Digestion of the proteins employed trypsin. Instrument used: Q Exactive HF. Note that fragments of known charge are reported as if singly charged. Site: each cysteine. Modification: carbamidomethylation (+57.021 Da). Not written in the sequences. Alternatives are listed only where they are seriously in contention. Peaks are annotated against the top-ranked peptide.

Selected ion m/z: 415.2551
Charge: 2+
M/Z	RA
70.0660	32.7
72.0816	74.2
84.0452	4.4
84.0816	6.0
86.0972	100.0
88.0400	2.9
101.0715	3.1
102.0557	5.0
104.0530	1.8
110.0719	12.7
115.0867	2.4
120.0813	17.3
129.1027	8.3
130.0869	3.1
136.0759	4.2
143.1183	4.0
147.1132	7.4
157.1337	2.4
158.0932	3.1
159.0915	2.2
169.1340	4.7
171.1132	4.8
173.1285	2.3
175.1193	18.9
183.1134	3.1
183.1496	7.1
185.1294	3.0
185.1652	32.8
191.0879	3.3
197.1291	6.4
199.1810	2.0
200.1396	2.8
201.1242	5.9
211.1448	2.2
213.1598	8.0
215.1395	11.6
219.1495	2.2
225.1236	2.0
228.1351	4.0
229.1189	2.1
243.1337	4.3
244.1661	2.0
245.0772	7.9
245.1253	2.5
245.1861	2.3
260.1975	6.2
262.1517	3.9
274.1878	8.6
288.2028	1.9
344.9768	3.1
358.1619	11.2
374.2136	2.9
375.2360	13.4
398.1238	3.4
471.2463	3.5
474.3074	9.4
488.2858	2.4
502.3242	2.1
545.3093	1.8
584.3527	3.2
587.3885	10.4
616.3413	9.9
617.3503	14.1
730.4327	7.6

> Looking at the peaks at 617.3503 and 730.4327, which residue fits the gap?
The difference is 113.0824, which corresponds to leucine or isoleucine (L/I), residue mass 113.0841.

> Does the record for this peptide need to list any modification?
Modifications to report: none.

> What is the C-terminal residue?
Lysine, written K.

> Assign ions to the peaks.
L/I immonium 86.0972 | V immonium 72.0816 | a2 185.1652 | y5 617.3503 | int(EL-CO) 215.1395 | int(LDE) 358.1619 | y1-H2O 129.1027 | b2 213.1598 | int(DE) 245.0772 | y6 730.4327 | y1 147.1132 | y2 260.1975 | K-NH3 immonium 84.0816 | int(LD-CO) 201.1242 | E immonium 102.0557 | E-H2O immonium 84.0452 | int(EL) 243.1337 | int(LDEL) 471.2463 | y1-NH3 130.0869 | D immonium 88.0400 | y4 502.3242 | int(LD) 229.1189 | int(EL-H2O) 225.1236

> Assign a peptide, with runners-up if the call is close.
VLDELLK [strong, 90%]

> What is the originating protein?
Trigger factor (tig, A0ABY3ZBJ6), residues 286 to 292.

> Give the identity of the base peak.
You are looking at L/I immonium at m/z 86.0972, which corresponds to the immonium ion of leucine or isoleucine.

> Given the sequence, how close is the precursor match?
Taking 415.2551 as the calculated m/z, the error equals 0.0 ppm.